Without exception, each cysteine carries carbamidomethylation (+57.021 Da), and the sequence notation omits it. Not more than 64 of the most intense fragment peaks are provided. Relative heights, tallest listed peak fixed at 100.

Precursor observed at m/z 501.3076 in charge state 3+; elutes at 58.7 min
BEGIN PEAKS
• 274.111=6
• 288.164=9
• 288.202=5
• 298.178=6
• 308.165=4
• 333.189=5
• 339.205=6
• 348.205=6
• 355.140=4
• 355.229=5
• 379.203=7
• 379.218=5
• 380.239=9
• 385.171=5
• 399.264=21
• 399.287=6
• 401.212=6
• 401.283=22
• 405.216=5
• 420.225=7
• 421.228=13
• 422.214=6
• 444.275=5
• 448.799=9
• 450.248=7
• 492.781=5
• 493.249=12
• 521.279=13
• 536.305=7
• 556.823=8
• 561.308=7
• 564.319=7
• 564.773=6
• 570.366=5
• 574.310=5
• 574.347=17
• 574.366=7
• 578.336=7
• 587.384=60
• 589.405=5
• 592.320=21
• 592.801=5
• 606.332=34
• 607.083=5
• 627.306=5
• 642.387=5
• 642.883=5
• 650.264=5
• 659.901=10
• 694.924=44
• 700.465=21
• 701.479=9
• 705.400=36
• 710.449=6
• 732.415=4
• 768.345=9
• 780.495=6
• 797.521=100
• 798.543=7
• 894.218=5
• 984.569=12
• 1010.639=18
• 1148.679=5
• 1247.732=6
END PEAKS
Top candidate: IAAVHNVPLSVLIR 99%
Monoisotopic mass: 1500.9140 Da
Precursor error: -8.7 ppm
Backbone bonds with an ion: 9 of 13
Precursor neutral mass: 1500.901 Da
Marked peaks:
- 288.202: y2
- 401.283: y3
- 587.384: y5
- 700.465: y6
- 797.521: y7
- 399.264: y7 2+
- 448.799: y8 2+
- 1010.639: y9
- 574.347: y10 2+
- 694.924: y13 2+
- 355.229: b4
- 606.332: b6
- 705.400: b7
- 780.495: y7-NH3
- 492.781: b10-H2O 2+
- 578.336: a6
- 422.214: internal AVHN

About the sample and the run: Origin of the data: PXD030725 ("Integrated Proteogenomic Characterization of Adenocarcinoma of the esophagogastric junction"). The sample was obtained from Homo sapiens. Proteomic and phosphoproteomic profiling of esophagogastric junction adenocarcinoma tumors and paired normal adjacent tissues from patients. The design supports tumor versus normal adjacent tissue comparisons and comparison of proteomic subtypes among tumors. Conditions of this sample: material: esophagogastric junction tissue. Digestion: trypsin. Mass spectrometer: autoflex.